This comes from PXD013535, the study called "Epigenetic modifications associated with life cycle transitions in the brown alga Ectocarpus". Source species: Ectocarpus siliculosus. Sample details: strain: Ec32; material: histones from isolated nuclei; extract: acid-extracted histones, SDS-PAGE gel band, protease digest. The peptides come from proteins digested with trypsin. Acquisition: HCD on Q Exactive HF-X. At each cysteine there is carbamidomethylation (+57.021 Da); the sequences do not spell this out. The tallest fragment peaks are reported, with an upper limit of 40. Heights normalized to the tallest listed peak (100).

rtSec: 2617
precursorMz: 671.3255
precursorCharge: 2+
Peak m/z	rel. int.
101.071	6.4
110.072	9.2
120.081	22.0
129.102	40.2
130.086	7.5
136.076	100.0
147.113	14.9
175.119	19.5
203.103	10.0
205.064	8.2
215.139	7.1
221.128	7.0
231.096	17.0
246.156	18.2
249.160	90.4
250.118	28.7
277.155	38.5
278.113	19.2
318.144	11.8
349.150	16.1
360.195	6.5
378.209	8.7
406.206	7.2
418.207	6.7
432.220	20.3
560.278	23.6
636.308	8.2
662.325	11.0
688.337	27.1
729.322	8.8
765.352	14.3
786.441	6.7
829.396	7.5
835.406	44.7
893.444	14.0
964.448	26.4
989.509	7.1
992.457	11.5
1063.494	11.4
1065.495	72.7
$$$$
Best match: YLTEFQQGEAR
Est. probability: 99%
Runners-up: -
PTMs: none; Formula: C59H88N16O20; Precursor error: +0.3 ppm; Protein match: N/a (1433:2, D7G305); Location: 105-115; Species: Ectocarpus siliculosus; Neutral mass: 1340.636 Da
Assignments: y1 (175.119) | y2 (246.156) | y4 (432.220) | y5 (560.278) | y6 (688.337) | y7 (835.406) | y7++ (418.207) | y8 (964.448) | y9 (1065.495) | b2 (277.155) | b3-H2O (360.195) | b5-H2O (636.308) | b6-NH3 (765.352) | a2 (249.160) | prec-H2O++ (662.325) | internal TE-CO (203.103) | internal LT (215.139) | internal TE (231.096) | Imm-Q (101.071) | Imm-F (120.081) | Imm-Y (136.076)